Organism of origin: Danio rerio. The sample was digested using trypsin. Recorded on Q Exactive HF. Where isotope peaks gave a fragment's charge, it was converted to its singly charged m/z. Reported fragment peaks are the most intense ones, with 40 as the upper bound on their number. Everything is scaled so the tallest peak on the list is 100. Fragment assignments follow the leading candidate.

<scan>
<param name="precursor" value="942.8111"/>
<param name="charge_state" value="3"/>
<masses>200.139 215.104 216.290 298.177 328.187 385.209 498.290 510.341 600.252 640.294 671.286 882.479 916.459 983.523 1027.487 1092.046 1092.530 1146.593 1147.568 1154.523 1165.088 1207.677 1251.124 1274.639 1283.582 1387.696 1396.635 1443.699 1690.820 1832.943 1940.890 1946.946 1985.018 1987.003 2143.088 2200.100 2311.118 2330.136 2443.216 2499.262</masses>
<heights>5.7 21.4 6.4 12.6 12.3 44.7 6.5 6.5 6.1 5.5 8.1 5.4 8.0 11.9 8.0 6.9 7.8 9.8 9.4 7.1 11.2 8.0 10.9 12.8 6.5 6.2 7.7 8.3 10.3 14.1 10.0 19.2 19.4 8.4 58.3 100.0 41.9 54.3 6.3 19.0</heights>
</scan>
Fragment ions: 510.341 is y4, 1443.699 is y11, 916.459 is y15^2, 1946.946 is y16, 2143.088 is y18, 2200.100 is y19, 1165.088 is y20^2, 2499.262 is y22, 215.104 is b2, 328.187 is b3, 385.209 is b4, 498.290 is b5, 1092.046 is y19-NH3^2, 2311.118 is y20-H2O
Assignment: DVLGIEGPVDAAFVC[+57.0215]EDHH[+57.0215]VVHIIK
Conf.: 15%
Not ruled out: DVLGIEGPVDAAFVC[+57.0215]EDH[+57.0215]HVVHIIK (15%); DVLGIEGPVDAAFVC[+57.0215]ED[+57.0215]HHVVHIIK (5%); DVLGIEGPVDAAFVC[+57.0215]E[+57.0215]DHHVVHIIK (5%)
Same sequence; the site is what is uncertain.